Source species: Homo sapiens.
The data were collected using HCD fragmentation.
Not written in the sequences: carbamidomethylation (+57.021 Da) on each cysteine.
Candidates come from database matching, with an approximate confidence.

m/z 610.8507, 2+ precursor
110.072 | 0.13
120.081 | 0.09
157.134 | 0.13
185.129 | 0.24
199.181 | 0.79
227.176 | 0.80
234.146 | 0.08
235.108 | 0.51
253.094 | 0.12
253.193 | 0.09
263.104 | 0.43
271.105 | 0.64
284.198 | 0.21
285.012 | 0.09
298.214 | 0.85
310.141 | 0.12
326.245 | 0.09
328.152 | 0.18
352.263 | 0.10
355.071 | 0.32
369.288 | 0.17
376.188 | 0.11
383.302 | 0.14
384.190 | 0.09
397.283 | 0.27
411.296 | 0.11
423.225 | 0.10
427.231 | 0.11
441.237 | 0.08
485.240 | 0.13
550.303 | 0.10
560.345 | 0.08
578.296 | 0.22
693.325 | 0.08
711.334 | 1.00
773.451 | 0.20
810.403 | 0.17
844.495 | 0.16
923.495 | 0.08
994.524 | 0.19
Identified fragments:
imm(H): 110.072
internal LA-CO: 157.134
internal LA: 185.129
a2: 199.181
b2: 227.176
y2-H2O: 253.094
y2: 271.105
internal ALV: 284.198
b3: 298.214
internal PET-H2O: 310.141
internal PET: 328.152
a4: 383.302
y3: 384.190
internal LALV: 397.283
b4: 411.296
internal PETI: 441.237
y4: 485.240
internal PETIH: 578.296
y6-H2O: 693.325
y6: 711.334
y7: 810.403
y8: 923.495
y9: 994.524
Peptide: ILALVPETIHD - very strong, 99%
Modifications: none; Calculated monoisotopic mass: 1219.6812 Da; Intensity explained: 71%; Protein: DNA primase small subunit (PRIM1, P49642); Taxon: Homo sapiens; Measured neutral mass: 1219.687 Da